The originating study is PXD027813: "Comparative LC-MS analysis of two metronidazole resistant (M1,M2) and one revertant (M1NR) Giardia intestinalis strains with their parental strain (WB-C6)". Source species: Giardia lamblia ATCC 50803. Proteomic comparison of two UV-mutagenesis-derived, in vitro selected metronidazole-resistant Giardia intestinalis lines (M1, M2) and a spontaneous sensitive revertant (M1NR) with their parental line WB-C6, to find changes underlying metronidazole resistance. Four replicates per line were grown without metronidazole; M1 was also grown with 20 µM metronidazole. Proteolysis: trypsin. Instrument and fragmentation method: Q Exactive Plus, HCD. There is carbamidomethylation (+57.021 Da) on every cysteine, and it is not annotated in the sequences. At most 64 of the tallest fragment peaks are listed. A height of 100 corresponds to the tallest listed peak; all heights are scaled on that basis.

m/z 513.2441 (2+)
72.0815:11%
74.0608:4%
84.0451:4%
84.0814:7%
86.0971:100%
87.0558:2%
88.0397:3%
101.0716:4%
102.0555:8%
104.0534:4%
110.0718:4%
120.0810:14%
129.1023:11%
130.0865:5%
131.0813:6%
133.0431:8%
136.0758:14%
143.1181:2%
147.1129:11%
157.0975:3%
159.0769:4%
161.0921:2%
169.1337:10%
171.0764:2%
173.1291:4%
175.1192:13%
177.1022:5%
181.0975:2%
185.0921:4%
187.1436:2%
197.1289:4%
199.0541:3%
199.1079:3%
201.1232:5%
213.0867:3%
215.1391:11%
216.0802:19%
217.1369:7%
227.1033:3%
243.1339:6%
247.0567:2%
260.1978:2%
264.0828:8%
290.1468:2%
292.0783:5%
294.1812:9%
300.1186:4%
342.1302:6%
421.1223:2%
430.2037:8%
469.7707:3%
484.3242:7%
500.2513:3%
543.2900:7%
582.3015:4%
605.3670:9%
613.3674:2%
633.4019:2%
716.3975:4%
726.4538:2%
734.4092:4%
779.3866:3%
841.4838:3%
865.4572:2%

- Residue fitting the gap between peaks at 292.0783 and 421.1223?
  The gap comes to 129.0440. The residue that fits is glutamate (E), residue mass 129.0426.

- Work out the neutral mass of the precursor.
  Computed: 1024.474 Da. Method: (m/z − 1.00728) × 2.

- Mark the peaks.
  imm. L/I 86.0971; imm. F 120.0810; y1-H2O 129.1023; int TI 215.1391; y1 147.1129; y5 605.3670; y2 294.1812; a2 264.0828; a1 133.0431; imm. E 102.0555; imm. K-NH3 84.0814; y1-NH3 130.0865; b2 292.0783; imm. E-H2O 84.0451; y6-H2O 716.3975; imm. M 104.0534; y6 734.4092; imm. T 74.0608; int TI-H2O 197.1289; int PT 199.1079; int EP 227.1033; y7 865.4572; b3 421.1223; int TI-CO 187.1436; int PT-H2O 181.0975

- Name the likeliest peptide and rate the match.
  CMEPTIFK
Match confidence: 99%

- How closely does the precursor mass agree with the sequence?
  theoretical_mz=513.2434; error=+1.4 ppm.